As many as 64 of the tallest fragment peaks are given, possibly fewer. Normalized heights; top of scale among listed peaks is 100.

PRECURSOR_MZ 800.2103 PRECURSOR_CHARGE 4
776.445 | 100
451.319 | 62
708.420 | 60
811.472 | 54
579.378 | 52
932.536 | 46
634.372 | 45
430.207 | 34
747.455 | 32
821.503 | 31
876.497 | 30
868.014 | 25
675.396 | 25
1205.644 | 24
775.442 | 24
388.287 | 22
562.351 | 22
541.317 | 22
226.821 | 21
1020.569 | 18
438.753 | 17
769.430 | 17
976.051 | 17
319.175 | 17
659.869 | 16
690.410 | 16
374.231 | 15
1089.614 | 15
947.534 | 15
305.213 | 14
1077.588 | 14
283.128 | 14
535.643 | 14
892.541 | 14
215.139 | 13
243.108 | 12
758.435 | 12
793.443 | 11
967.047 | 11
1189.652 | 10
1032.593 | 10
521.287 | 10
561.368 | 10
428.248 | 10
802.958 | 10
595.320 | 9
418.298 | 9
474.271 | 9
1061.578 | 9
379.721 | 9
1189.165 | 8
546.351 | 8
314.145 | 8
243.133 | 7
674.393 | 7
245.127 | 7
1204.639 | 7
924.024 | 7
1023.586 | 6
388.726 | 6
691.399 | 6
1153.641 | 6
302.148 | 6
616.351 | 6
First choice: (tmtpro)-SELLEANQK(tmtpro)LESLNQALEQK(tmtpro) [0.99]
Modifications: a TMTpro tag on the N-terminus, a TMTpro tag on K9 and a TMTpro tag on K20
Elemental formula: C121[13C]21H240N30[15N]6O45
Calculated monoisotopic mass: 3196.8125 Da
Bond coverage: 17 of 19
Organism: Bdellovibrio bacteriovorus
Matched peaks: 451.32 (y(1)) | 579.38 (y(2)) | 708.42 (y(3)) | 821.50 (y(4)) | 892.54 (y(5)) | 521.29 (b(2)) | 634.37 (b(3)) | 747.46 (b(4)) | 876.50 (b(5)) | 947.53 (b(6)) | 1061.58 (b(7)) | 811.47 (b(9)^2) | 868.01 (b(10)^2) | 932.54 (b(11)^2) | 976.05 (b(12)^2) | 1032.59 (b(13)^2) | 1089.61 (b(14)^2) | 1153.64 (b(15)^2) | 1189.17 (b(16)^2) | 561.37 (y(2)-18) | 562.35 (y(2)-17) | 690.41 (y(3)-18) | 691.40 (y(3)-17) | 802.96 (b(9)-17^2) | 924.02 (b(11)-17^2) | 967.05 (b(12)-18^2) | 1023.59 (b(13)-18^2) | 215.14 (internal EL-28) | 243.11 (internal NQ) | 243.13 (internal EL) | 314.15 (internal ANQ) | 305.21 (whole tag)

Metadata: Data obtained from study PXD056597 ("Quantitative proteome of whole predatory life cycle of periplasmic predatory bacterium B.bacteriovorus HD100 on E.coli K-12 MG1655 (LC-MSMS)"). Species: Bdellovibrio bacteriovorus HD100. Experimental condition: strain: HD100 and K-12 MG1655; material: cell pellet; genotype: wild type; medium: Ca/HEPES buffer. Proteolytic enzyme: trypsin. The data come from Orbitrap Fusion Lumos.